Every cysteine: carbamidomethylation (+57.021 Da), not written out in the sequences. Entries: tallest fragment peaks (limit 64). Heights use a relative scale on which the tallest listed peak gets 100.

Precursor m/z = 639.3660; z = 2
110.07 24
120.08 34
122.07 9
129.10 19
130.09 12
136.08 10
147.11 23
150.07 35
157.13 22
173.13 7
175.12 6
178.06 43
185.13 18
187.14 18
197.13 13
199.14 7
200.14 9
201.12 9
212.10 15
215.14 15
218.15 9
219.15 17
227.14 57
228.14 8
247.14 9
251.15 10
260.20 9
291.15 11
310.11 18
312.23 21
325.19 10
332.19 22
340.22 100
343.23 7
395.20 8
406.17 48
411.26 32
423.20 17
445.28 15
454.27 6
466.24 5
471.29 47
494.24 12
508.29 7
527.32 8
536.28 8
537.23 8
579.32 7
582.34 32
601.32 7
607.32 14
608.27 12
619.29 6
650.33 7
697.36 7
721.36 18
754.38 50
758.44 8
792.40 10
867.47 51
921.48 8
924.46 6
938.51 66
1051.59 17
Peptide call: [Formyl]-VVIALGDHLNAK
Reliability: 90%
Modified residues: formylation on the N-terminus
Theoretical neutral mass: 1276.7139 Da
Error: +2.7 ppm
Backbone bonds with an ion: 10 of 11
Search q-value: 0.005
Neutral mass: 1276.717 Da
Order not fixed by the main ion series: V1-V2
Ion assignments: {"147.11": "y1", "218.15": "y2", "332.19": "y3", "445.28": "y4", "582.34": "y5", "697.36": "y6", "754.38": "y7", "867.47": "y8", "938.51": "y9", "1051.59": "y10", "227.14": "b2", "340.22": "b3", "411.26": "b4", "129.10": "y1-H2O", "130.09": "y1-NH3", "200.14": "y2-H2O", "201.12": "y2-NH3", "921.48": "y9-NH3", "199.14": "a2", "312.23": "a3", "157.13": "int. IA-CO", "185.13": "int. IA", "251.15": "int. HL", "310.11": "int. GDH", "423.20": "int. LGDH", "110.07": "immonium H"}

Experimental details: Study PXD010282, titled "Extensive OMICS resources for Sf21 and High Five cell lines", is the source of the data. Organisms in this study: Spodoptera frugiperda and Trichoplusia ni. Conditions of this sample: strain: Sf21; material: cells; extract: tryptic peptides, high pH reversed-phase prefractionated; method: MaxQuant Andromeda peak list, HCD FTMS. Digestion of the proteins employed trypsin. These are deconvoluted peaks, so an ion of higher charge, the precursor included, can appear at its 1+ m/z.